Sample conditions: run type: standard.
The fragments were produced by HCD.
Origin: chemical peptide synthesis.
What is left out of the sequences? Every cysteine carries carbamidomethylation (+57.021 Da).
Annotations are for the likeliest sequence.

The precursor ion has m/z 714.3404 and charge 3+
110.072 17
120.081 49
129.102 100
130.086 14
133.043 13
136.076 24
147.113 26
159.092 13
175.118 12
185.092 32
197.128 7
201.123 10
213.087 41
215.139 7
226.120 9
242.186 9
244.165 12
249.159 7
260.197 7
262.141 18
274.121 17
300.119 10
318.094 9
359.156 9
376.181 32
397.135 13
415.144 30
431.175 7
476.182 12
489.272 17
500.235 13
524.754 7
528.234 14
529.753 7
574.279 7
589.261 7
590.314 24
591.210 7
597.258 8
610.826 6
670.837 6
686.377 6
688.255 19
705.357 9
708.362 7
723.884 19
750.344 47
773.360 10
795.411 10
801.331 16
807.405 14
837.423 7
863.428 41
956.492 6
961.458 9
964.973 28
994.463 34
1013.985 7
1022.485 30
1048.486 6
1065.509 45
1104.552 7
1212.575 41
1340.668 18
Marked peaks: 129.102 = y1-H2O, 120.081 = imm(F), 750.344 = y6, 1065.509 = y9, 1212.575 = y10, 213.087 = b2, 863.428 = y7, 994.463 = y8, 376.181 = y3, 185.092 = a2, 415.144 = b4, 1022.485 = y17 2+, 964.973 = y16 2+, 147.113 = y1, 590.314 = y5, 688.255 = b6, 262.141 = y2, 1340.668 = y11, 274.121 = int LC, 489.272 = y4, 801.331 = b7, 528.234 = b5, 130.086 = y1-NH3, 807.405 = y13 2+, 500.235 = a5, 133.043 = imm(C(cam)), 397.135 = b4-H2O, 476.182 = int SDLC, 300.119 = b3, 359.156 = y3-NH3, 242.186 = int LK, 318.094 = int DSD, 524.754 = y9-NH3 2+, 529.753 = b9-H2O 2+, 1013.985 = y17-NH3 2+, 574.279 = b10 2+, 431.175 = int DSDL, 215.139 = int TL, 197.128 = int TL-H2O, 1048.486 = y9-NH3, 670.837 = y11 2+
Shortlist:
* PDSDLCLKFAMLCTLNDK | 0.99
Formula: C91H149N23O30S3 | Error: -0.4 ppm | Explained intensity: 80% | Bonds covered: 17 of 17 | Order not fixed by the main ion series: none